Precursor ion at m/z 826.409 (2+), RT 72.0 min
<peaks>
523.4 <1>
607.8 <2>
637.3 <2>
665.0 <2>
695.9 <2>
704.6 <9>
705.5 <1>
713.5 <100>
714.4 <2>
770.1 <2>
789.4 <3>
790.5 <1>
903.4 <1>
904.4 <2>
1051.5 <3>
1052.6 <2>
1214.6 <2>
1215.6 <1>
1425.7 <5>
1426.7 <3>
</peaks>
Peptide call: IIPNYFDHEFTQK (confidence 0.99)
Mods: none
Molecular formula: C78H110N18O22
Explained intensity: 89%
Cleavages seen: 5 of 12
Source protein: NADH oxidase (NOxase) (nox, Q601A3)
Species: Mesomycoplasma hyopneumoniae
Neutral mass: 1650.803 Da
Fragment assignments:
| m/z | ion |
|---|---|
| 523.4 | y4 |
| 704.6 | y11-H2O++ |
| 713.5 | y11++ |
| 770.1 | y12++ |
| 789.4 | y6 |
| 790.5 | y6 isotope |
| 1051.5 | y8 |
| 1052.6 | y8 isotope |
| 1425.7 | y11 |
| 1426.7 | y11 isotope |

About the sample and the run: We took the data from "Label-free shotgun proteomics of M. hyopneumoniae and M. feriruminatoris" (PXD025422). Species in the dataset: Mesomycoplasma hyopneumoniae 232 and Mycoplasma feriruminatoris. enzyme=trypsin. Instrument: LTQ Orbitrap Velos, CID. MS2 resolution: low (0.5 m/z tolerance).